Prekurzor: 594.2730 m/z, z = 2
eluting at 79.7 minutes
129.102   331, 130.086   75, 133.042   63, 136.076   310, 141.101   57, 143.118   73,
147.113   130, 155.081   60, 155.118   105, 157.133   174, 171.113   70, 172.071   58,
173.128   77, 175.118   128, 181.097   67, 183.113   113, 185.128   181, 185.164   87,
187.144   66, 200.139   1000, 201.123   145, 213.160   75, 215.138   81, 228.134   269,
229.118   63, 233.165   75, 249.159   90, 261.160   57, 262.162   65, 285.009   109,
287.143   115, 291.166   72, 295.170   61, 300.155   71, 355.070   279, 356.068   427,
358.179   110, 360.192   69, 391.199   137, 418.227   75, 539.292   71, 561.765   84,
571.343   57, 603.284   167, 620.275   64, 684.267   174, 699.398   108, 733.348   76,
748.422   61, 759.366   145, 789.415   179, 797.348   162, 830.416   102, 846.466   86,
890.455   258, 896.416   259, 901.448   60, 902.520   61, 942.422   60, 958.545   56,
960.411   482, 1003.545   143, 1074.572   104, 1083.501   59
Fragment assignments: {"y1-H2O": 129.102, "y1-NH3": 130.086, "imm Y": 136.076, "y1": 147.113, "a2": 200.139, "b2": 228.134, "y3": 291.166, "b3": 391.199, "y6": 684.267, "y7-CH4SO": 733.348, "y7": 797.348, "y8-CH4SO": 896.416, "y8": 960.411}
Best hit: NIYLMDM(+15.99)SGK [possible, 60%]; NIYLM(+15.99)DMSGK [possible, 40%]
Observed mass: 1186.531 Da

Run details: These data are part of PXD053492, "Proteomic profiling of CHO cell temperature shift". Species of origin: Cricetulus griseus. The sample: strain: CHO-K1 (monoclonal antibody producing); material: cells; medium: SFM-II; treatment: temperature shift to 31 °C. The protease used was trypsin. Instrument = Orbitrap Eclipse; fragmentation = HCD.